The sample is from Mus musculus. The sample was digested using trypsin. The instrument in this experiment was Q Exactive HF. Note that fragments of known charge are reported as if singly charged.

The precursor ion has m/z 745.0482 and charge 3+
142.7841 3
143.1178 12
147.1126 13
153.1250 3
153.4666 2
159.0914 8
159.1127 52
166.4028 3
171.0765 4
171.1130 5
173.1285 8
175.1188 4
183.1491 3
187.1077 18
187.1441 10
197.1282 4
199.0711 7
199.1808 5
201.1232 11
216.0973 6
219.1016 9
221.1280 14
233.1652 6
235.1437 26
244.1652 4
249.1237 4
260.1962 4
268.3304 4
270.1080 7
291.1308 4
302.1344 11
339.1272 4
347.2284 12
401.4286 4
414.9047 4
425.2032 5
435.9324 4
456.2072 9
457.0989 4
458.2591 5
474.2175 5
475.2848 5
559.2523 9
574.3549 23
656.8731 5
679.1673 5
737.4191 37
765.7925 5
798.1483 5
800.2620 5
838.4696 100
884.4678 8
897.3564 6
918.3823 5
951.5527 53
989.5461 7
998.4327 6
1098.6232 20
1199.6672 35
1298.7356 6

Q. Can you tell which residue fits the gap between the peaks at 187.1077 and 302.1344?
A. Between the peaks lies a gap of 115.0267, matching aspartate (D), for which the residue mass is 115.0269.

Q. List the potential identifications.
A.
- SVDTASTSDAVTFITYVQSLK [99%]

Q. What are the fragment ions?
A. 147.1126 y1 +K | 260.1962 y2 +L | 347.2284 y3 +S | 475.2848 y4 +Q | 574.3549 y5 +V | 737.4191 y6 +Y | 838.4696 y7 +T | 951.5527 y8 +I | 1098.6232 y9 +F | 1199.6672 y10 +T | 1298.7356 y11 +V | 187.1077 b2 +SV | 302.1344 b3 +D | 474.2175 b5 +TA | 458.2591 y4-NH3 | 456.2072 b5-H2O | 159.1127 a2 | 143.1178 int AV-CO | 171.1130 int AV | 173.1285 int VT-CO | 201.1232 int VT | 216.0973 int QS | 221.1280 int TF-CO | 249.1237 int TF

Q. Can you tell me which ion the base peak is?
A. That peak, m/z 838.4696, is y7: the last 7 residues (TYVQSLK), charge 1+.

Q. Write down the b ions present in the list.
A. b2, b3 and b5.

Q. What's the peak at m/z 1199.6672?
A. That peak, m/z 1199.6672, is y10: the last 10 residues (TFITYVQSLK), charge 1+.

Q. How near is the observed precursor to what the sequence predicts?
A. m/z (calc) = 745.0460; error = +3.0 ppm.